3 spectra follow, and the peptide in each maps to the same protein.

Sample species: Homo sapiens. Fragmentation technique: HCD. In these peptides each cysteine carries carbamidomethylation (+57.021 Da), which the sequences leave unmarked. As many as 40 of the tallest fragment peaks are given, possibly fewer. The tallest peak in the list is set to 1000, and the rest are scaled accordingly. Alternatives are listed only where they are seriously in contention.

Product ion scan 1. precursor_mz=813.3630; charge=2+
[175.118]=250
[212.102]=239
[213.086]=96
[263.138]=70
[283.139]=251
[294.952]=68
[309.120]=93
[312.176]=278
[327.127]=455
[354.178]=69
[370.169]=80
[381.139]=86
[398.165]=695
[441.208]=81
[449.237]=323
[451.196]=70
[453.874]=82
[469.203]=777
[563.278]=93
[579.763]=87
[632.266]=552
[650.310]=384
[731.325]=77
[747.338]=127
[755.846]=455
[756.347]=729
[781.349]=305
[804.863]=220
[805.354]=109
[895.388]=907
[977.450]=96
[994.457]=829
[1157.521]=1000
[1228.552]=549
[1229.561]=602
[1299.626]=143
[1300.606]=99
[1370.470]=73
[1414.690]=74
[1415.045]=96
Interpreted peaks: 175.118 = y1; 212.102 = internal-PN; 213.086 = b2; 263.138 = internal-YV; 283.139 = internal-PNA; 309.120 = b3-H2O; 312.176 = y2; 327.127 = b3; 354.178 = internal-PNAA; 370.169 = a4; 381.139 = b4-NH3; 398.165 = b4; 441.208 = a5; 449.237 = y3; 451.196 = b5-H2O; 469.203 = b5; 563.278 = y4; 632.266 = b6; 650.310 = y5; 731.325 = b7; 747.338 = y13-NH3++; 755.846 = y13++; 756.347 = y13++ isotope; 781.349 = y6; 895.388 = y7; 994.457 = y8; 1157.521 = y9; 1228.552 = y10; 1229.561 = y10 isotope
Best match: DPNAAYVNMSNHHR
Conf.: near certain
Other candidates: none found

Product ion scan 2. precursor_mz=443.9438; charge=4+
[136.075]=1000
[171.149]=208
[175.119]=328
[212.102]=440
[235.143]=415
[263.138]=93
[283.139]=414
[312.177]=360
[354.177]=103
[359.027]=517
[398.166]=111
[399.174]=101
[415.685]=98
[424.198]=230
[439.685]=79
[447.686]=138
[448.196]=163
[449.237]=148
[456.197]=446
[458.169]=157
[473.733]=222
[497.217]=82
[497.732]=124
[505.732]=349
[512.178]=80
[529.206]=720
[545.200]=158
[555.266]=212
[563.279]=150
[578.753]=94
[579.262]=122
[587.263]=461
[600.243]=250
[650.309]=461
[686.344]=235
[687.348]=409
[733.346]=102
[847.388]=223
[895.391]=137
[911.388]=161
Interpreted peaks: 136.075 = Imm-Y; 175.119 = y1; 212.102 = internal-PN; 235.143 = internal-YV-CO; 263.138 = internal-YV; 283.139 = internal-PNA; 312.177 = y2; 354.177 = internal-PNAA; 398.166 = internal-DPNA; 399.174 = y6++; 424.198 = y7-CH4SO++; 439.685 = prec-NH3++++; 447.686 = y7-NH3++; 449.237 = y3; 456.197 = y7++; 458.169 = b4; 473.733 = y8-CH4SO++; 497.217 = y8-NH3++; 505.732 = y8++; 512.178 = b5-NH3; 529.206 = b5; 555.266 = y9-CH4SO++; 563.279 = y4; 578.753 = y9-NH3++; 587.263 = y9++; 600.243 = b6; 650.309 = y5; 733.346 = y6-CH4SO; 847.388 = y7-CH4SO; 911.388 = y7
Best match: MDPNAAYVNM(ox)SNHHR
Conf.: near certain
Other candidates: none found

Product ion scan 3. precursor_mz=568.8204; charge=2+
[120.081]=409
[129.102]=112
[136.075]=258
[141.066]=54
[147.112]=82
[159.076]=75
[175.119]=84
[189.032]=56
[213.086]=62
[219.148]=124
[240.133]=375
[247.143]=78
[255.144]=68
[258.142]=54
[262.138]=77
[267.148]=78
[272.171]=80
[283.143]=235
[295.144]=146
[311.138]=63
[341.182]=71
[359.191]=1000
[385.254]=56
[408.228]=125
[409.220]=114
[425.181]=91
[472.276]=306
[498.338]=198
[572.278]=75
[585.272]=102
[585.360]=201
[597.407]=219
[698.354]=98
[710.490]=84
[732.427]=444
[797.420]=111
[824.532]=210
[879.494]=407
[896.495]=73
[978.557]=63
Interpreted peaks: 120.081 = Imm-F; 129.102 = y1-H2O; 141.066 = b2-H2O; 147.112 = y1; 159.076 = b2; 213.086 = internal-PD; 219.148 = internal-VF-CO; 240.133 = b3-H2O; 247.143 = internal-VF; 258.142 = b3; 262.138 = y2; 267.148 = internal-FF-CO; 295.144 = internal-FF; 341.182 = y3-H2O; 359.191 = y3; 408.228 = internal-FFI; 472.276 = y4; 585.360 = y5; 732.427 = y6; 879.494 = y7; 978.557 = y8
Best match: GTVFFILPDK
Conf.: near certain
Other candidates: none found

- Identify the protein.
  Corticosteroid-binding globulin (SERPINA6, P08185).

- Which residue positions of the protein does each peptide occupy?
  MDPNAAYVNMSNHHR (23-37), DPNAAYVNMSNHHR (24-37), GTVFFILPDK (261-270).

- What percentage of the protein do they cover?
  25/405 residues (6%).